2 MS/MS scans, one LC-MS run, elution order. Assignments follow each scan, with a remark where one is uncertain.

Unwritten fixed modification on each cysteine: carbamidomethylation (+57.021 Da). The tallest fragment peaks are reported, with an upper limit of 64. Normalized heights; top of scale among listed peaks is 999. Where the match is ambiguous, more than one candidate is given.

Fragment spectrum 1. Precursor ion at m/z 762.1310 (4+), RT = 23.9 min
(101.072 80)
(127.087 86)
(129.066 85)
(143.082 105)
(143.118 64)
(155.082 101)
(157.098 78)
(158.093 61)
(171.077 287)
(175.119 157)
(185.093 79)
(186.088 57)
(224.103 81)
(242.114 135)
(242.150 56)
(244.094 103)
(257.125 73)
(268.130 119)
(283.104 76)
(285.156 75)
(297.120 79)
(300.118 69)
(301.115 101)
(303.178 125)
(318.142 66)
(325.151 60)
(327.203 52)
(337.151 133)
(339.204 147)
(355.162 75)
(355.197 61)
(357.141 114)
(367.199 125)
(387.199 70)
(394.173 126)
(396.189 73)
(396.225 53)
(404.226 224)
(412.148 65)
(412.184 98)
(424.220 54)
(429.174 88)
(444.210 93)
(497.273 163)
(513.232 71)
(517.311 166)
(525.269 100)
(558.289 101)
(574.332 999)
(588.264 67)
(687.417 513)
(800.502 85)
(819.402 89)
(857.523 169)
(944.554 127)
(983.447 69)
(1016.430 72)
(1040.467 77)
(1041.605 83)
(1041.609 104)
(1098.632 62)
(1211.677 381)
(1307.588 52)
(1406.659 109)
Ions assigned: y1+ = 175.119 | y3+ = 303.178 | y4+ = 404.226 | y5+ = 517.311 | y6+ = 574.332 | y7+ = 687.417 | y8+ = 800.502 | y9+ = 857.523 | y10+ = 944.554 | y11+ = 1041.605 | y12+ = 1098.632 | y13+ = 1211.677 | b3+ = 244.094 | b4+ = 301.115 | b5+ = 429.174 | y1-NH3+ = 158.093 | y4-NH3+ = 387.199 | b4-H2O+ = 283.104 | b5-NH3+ = 412.148 | int GP-CO = 127.087 | int AG = 129.066 | int P(+15.99)G-CO = 143.082 | int GP = 155.082 | int GV = 157.098 | int P(+15.99)G = 171.077 | int PS = 185.093 | int GQ = 186.088 | int QP(+15.99) = 242.114 | int AGQ = 257.125 | int GPP(+15.99) = 268.130 | int P(+15.99)GE = 300.118 | int GPP(+15.99)G = 325.151 | int P(+15.99)GPS = 355.162 | int PSGL = 355.197 | int PP(+15.99)GV = 367.199 | int P(+15.99)QGP = 396.189 | int P(+15.99)GP(+15.99)Q = 412.184 | int P(+15.99)GPSGL = 525.269 | immonium Q = 101.072
Rank 1: GDAGQP(+15.99)GEKGSP(+15.99)GP(+15.99)QGPP(+15.99)GVP(+15.99)GPSGLIGITGAR
Assignment confidence: unlikely, 15%
Other candidates: GDAGQP(+15.99)GEKGSP(+15.99)GPQGP(+15.99)P(+15.99)GVP(+15.99)GPSGLIGITGAR [unlikely, 15%]
The site of the modification is ambiguous.

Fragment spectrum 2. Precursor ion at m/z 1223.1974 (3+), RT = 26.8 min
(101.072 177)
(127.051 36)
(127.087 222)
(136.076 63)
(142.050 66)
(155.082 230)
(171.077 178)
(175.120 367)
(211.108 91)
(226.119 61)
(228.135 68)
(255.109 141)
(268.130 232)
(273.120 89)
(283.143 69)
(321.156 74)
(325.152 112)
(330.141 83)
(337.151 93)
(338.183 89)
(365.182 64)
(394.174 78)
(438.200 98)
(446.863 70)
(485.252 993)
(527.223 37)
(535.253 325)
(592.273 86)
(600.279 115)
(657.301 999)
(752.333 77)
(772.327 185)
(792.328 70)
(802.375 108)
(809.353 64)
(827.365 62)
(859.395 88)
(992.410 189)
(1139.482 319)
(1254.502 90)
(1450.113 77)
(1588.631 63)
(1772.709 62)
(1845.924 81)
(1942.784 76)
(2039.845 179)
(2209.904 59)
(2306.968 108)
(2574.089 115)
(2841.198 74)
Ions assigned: y1+ = 175.120 | y2+ = 338.183 | y3+ = 485.252 | y4+ = 600.279 | y5+ = 657.301 | y6+ = 772.327 | y8+ = 992.410 | y9+ = 1139.482 | y10+ = 1254.502 | y14+ = 1588.631 | y16+ = 1772.709 | y18+ = 1942.784 | y19+ = 2039.845 | y21+ = 2209.904 | y22+ = 2306.968 | y25+ = 2574.089 | y28+ = 2841.198 | b3+ = 273.120 | b4+ = 330.141 | b10+ = 827.365 | y2-NH3+ = 321.156 | b2-H2O+ = 127.051 | b3-H2O+ = 255.109 | b6-H2O+ = 527.223 | b9-H2O+ = 752.333 | b10-H2O+ = 809.353 | int GP-CO = 127.087 | int GP = 155.082 | int GP(+15.99) = 171.077 | int P(+15.99)P = 211.108 | int GPA = 226.119 | int GP(+15.99)P = 268.130 | int QGP = 283.143 | int GP(+15.99)PG = 325.152 | int PGP(+15.99)P = 365.182 | int P(+15.99)GPP(+15.99)G = 438.200 | int P(+15.99)PGP(+15.99)PG = 535.253 | immonium Q = 101.072 | immonium Y = 136.076
Rank 1: GSQGSQGPAGP(+15.99)PGP(+15.99)PGPP(+15.99)GPP(+15.99)GPSGGGYDFGYDGDFYR
Assignment confidence: unlikely, 20%
Other candidates: GSQGSQGPAGP(+15.99)PGPP(+15.99)GPP(+15.99)GPPGP(+15.99)SGGGYDFGYDGDFYR [unlikely, 5%]; GSQGSQGPAGPP(+15.99)GP(+15.99)PGPP(+15.99)GPPGP(+15.99)SGGGYDFGYDGDFYR [unlikely, 5%]
The site of the modification is ambiguous.

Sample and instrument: Species of origin: Equus caballus. Sample conditions: material: superficial digital flexor tendon interfascicular matrix; time: 1-2 years. The protease used was trypsin. Measurements were performed with Q Exactive as the instrument.